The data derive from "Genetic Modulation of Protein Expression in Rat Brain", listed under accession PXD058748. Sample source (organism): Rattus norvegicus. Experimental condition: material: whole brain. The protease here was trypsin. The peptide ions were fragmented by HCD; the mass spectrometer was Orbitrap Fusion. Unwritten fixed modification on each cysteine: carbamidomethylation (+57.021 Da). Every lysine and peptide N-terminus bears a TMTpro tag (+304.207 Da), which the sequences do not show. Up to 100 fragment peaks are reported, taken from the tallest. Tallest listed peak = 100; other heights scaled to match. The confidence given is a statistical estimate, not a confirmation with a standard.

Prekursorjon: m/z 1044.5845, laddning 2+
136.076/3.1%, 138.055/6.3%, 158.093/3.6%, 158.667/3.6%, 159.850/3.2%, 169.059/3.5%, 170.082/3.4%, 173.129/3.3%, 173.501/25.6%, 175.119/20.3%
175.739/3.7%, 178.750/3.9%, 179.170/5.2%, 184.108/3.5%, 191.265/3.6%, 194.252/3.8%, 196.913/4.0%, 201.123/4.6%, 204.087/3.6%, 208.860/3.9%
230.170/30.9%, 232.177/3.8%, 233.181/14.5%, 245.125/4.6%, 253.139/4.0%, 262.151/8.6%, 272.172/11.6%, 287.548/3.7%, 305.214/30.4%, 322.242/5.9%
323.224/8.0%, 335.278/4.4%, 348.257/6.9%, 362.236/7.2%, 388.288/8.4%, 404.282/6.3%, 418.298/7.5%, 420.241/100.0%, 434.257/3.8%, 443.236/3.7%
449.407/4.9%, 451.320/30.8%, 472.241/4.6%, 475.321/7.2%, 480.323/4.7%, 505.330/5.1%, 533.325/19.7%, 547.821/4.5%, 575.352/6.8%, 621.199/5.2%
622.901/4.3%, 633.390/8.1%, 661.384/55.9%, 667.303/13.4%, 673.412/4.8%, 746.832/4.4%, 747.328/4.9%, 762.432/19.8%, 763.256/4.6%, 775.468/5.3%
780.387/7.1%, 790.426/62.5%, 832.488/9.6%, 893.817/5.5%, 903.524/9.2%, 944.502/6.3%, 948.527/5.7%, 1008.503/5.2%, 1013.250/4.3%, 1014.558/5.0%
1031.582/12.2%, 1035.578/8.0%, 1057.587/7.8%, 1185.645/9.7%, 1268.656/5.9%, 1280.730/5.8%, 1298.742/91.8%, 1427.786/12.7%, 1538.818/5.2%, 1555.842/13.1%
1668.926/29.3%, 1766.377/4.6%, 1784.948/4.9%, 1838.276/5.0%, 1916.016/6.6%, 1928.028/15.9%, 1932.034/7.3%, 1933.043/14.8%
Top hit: DIQEPGLQAGTVTVISR 99%
Modified residues: only the fixed ones; Theoretical neutral mass: 2087.1547 Da; Mass error: -0.1 ppm; Explained intensity: 59%; Backbone bonds with an ion: 12 of 16; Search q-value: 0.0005; From protein: Nectin cell adhesion molecule 2 (Nectin2, Q5FVC5); Neutral mass: 2087.154 Da; Residues the ladder does not order: P5-G6, T11-V12, T13-I15
Identified fragments: y1-NH3 (158.093); internal-TV-CO (173.129); y1 (175.119); internal-TV (201.123); y2-NH3 (245.125); y2 (262.151); cleaved tag (305.214); b1 (420.241); a2 (505.330); b2 (533.325); y5 (575.352); a3 (633.390); b3 (661.384); a4 (762.432); y7 (775.468); b4 (790.426); y8 (832.488); y9 (903.524); b6 (944.502); y10-NH3 (1014.558); y10 (1031.582); p-H2O++ (1035.578); b7 (1057.587); b8 (1185.645); y13-H2O (1280.730); y13 (1298.742); y14 (1427.786); y15-NH3 (1538.818); y15 (1555.842); y16 (1668.926)